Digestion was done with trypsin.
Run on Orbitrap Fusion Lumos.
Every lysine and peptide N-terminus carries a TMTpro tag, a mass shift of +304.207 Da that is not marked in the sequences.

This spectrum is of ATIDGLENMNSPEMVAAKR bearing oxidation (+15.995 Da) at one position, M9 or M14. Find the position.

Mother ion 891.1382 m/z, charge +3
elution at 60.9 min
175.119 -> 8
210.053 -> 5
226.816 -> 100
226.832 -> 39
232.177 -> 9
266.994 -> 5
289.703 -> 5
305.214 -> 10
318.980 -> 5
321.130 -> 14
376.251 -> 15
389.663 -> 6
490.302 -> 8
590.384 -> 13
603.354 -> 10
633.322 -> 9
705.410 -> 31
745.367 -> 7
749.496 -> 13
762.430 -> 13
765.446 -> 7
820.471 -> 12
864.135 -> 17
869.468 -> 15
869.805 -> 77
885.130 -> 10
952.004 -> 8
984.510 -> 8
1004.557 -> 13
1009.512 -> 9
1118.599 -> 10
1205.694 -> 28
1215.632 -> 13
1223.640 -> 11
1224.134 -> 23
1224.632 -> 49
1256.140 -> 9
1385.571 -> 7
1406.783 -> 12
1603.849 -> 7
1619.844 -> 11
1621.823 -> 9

M9 bears the modification, and the peptide is ATIDGLENM[+15.9949]NSPEMVAAKR. For y8++ at 603.354, y8 at 1205.694 and y10 at 1406.783, M9 gives a match and placement on M14 gives none.

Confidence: very strong
Assigned peaks: y1 = 175.12, intact tag = 305.21, b1 = 376.25, y6++ = 490.30, b3 = 590.38, y8++ = 603.35, b4 = 705.41, y4 = 749.50, b5 = 762.43, parent-CH4SO+++ = 869.81, parent-H2O+++ = 885.13, b7 = 1004.56, b8 = 1118.60, y8 = 1205.69, y10 = 1406.78, y12-CH4SO = 1603.85